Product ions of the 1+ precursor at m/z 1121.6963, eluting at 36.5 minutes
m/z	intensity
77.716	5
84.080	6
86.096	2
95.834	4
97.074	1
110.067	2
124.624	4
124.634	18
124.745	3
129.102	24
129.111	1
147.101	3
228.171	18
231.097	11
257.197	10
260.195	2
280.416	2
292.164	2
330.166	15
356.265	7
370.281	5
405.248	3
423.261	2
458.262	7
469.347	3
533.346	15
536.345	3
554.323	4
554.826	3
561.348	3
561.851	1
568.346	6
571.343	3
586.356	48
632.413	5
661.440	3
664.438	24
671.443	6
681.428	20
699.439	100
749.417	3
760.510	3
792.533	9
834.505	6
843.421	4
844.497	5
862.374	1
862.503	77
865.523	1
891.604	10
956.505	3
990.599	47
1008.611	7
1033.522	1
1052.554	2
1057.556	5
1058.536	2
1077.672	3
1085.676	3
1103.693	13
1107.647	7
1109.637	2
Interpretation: TEVKKIYKL [99%]
Calculated mass: 1120.6856 Da
Precursor mass error: +3.1 ppm
Intensity explained: 76%
Cleavages seen: 7 of 8
Protein: EKC/KEOPS complex subunit TPRKB (TPRKB, Q9Y3C4)
Taxon: Homo sapiens
Explained peaks: {"260.195": "y2", "423.261": "y3", "536.345": "y4", "664.438": "y5", "792.533": "y6", "891.604": "y7", "231.097": "b2", "330.166": "b3", "458.262": "b4", "586.356": "b5", "699.439": "b6", "862.503": "b7", "990.599": "b8", "405.248": "y3-H2O", "568.346": "b5-H2O", "681.428": "b6-H2O", "844.497": "b7-H2O", "671.443": "a6", "834.505": "a7", "228.171": "int VK", "257.197": "int KK", "292.164": "int YK", "356.265": "int VKK", "370.281": "int KKI", "469.347": "int VKKI", "533.346": "int KKIY", "84.080": "K-NH3 immonium", "86.096": "L/I immonium"}

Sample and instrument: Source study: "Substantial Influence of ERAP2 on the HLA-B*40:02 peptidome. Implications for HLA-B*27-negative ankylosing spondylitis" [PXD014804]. Sample from Homo sapiens. Conditions of this sample: strain: HMy2.C1R transfected with HLA-B*40:02; material: B lymphoblastoid cells; extract: HLA class I-bound peptides (W6/32 immunoaffinity, acid elution). The peptides were measured without protease digestion. Instrument: Q Exactive (fragmentation by HCD).